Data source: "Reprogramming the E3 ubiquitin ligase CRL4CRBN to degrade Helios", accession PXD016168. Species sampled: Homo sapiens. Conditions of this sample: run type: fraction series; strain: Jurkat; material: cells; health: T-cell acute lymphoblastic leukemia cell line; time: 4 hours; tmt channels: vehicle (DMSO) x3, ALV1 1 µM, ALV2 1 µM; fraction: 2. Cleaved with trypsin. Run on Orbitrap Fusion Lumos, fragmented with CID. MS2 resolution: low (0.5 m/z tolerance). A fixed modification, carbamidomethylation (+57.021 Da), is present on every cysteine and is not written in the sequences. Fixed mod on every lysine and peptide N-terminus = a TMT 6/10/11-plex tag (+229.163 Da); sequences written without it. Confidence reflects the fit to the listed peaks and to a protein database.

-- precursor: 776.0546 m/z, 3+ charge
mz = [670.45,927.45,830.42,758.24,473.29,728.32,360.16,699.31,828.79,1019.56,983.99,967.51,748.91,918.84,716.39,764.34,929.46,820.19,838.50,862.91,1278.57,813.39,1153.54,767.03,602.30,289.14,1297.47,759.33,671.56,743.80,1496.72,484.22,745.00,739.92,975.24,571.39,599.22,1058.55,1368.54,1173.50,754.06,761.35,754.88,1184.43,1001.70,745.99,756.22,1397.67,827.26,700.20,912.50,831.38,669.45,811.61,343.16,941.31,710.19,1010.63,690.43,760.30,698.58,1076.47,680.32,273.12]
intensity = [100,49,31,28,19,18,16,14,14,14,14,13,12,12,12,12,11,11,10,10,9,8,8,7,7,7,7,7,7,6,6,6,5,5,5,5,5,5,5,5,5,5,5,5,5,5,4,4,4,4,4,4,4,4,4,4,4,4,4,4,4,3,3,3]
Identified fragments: {"289.14": "y2", "360.16": "y3", "473.29": "y4", "602.30": "y5", "716.39": "y6", "830.42": "y7", "929.46": "y8", "1058.55": "y9", "1173.50": "y10", "680.32": "y12(2+)", "828.79": "y15(2+)", "571.39": "b3", "670.45": "b4", "838.50": "b6", "967.51": "b7", "1153.54": "b9", "1397.67": "b11", "1496.72": "b12", "748.91": "b12(2+)", "862.91": "b14(2+)", "927.45": "b15(2+)", "983.99": "b16(2+)", "1019.56": "b17(2+)", "1076.47": "b18(2+)", "813.39": "y7-NH3", "912.50": "y8-NH3", "690.43": "b11-H2O(2+)", "739.92": "b12-H2O(2+)", "1010.63": "b17-H2O(2+)", "699.31": "b11(2+) or y6-NH3", "820.19": "y15-H2O(2+) or y15-NH3(2+)", "671.56": "b4+i", "831.38": "y7+i"}
Peptide: INNVPAEGEN(deam)EVNNELANR (confident, 98%)
Calculated mass: 2325.1400 Da | Backbone bonds with an ion: 14 of 18 | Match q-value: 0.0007 | From protein: CYFIP-related Rac1 interactor B (CYRIB, Q9NUQ9) | Position in protein: 168-186 | Taxon: Homo sapiens | Observed mass: 2325.142 Da